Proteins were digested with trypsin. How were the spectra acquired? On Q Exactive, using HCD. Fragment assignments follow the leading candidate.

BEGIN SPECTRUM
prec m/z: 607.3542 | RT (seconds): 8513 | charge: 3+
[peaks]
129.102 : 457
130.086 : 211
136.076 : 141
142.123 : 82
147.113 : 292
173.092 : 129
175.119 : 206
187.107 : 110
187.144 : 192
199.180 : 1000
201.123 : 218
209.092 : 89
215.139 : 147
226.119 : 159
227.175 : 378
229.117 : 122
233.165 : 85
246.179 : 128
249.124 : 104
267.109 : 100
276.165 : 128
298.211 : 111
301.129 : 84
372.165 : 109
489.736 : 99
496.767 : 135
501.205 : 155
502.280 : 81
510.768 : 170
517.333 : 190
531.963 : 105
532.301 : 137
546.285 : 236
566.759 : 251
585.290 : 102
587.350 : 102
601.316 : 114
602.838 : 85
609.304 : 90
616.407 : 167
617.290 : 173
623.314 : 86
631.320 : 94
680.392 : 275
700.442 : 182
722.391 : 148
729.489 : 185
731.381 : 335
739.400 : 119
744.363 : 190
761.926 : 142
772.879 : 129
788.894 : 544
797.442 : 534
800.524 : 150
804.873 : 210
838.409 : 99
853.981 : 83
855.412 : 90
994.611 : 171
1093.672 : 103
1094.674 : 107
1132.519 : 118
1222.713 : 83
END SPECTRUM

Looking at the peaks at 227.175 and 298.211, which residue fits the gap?
The residue mass of alanine (A) is 71.037, which matches the gap of 71.036.

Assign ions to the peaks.
147.11	y1
246.18	y2
517.33	y5
616.41	y6
729.49	y7
800.52	y8
994.61	y10
1093.67	y11
1222.71	y12
680.39	y13^2+
761.93	y14^2+
797.44	y15^2+
531.96	y15^3+
853.98	y16^2+
227.18	b2
298.21	b3
510.77	b9^2+
546.29	b10^2+
129.10	y1-18
130.09	y1-17
722.39	b14-18^2+
199.18	a2
187.14	internal TL-28
201.12	internal EV-28
215.14	internal TL
229.12	internal EV
267.11	internal HE
301.13	internal YH
372.17	internal AYH
501.21	internal AYHE
136.08	Y immonium
532.30	y15^3+ isotope
1094.67	y11 isotope

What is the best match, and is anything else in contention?
LIAYHEVGHAIVGTLVK
Confidence in the match: 99%